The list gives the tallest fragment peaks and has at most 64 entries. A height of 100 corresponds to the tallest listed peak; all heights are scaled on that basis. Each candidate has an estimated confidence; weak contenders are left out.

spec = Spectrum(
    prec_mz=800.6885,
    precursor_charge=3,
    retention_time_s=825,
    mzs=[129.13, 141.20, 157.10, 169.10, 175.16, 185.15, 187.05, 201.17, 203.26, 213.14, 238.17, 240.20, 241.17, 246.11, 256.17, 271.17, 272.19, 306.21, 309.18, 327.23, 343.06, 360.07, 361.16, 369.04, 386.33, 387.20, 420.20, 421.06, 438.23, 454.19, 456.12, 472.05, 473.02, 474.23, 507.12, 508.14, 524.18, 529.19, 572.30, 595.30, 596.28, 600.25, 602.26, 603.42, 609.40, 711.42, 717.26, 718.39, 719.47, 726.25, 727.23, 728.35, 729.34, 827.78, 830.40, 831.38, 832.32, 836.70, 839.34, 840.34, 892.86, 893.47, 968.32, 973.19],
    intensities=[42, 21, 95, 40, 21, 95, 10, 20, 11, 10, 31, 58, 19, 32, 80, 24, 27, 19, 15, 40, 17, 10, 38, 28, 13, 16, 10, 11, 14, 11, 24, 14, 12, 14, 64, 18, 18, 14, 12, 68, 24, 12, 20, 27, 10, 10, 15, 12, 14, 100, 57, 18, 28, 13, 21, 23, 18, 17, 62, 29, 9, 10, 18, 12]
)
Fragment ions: y1 +R at 175.16; y5 at 726.25; y6 +L at 839.34; y6²⁺ at 420.20; y7 +E at 968.32; y13²⁺ at 836.70; y14²⁺ +L at 892.86; y15²⁺ +C[Carbamidomethyl] at 973.19; b2 +SP at 185.15; b3 +A at 256.17; b4 +A at 327.23; b7 +EC[Carbamidomethyl]L at 729.34; b11²⁺ at 602.26; b3-H2O at 238.17; b4-H2O at 309.18; b5-H2O at 438.23; a2 or y1-H2O at 157.10; y5 iso1 at 727.23; y6 iso1 at 840.34
Proposed peptide: SPAAEC[Carbamidomethyl]LSEKETEELM[Oxidation]AWM[Oxidation]R
Confidence: 55%
Competing matches: SPAAEC[Carbamidomethyl]LSEKETEELMAW[Oxidation]M[Oxidation]R, 35%
Too few site-determining ions to place the modification firmly.
Precursor neutral mass: 2399.044 Da

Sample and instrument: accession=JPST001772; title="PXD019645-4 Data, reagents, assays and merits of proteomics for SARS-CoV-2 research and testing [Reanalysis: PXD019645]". The proteins underwent trypsin digestion. What were the spectra measured on? Orbitrap Fusion Lumos. Fragment tolerance: 0.5 m/z.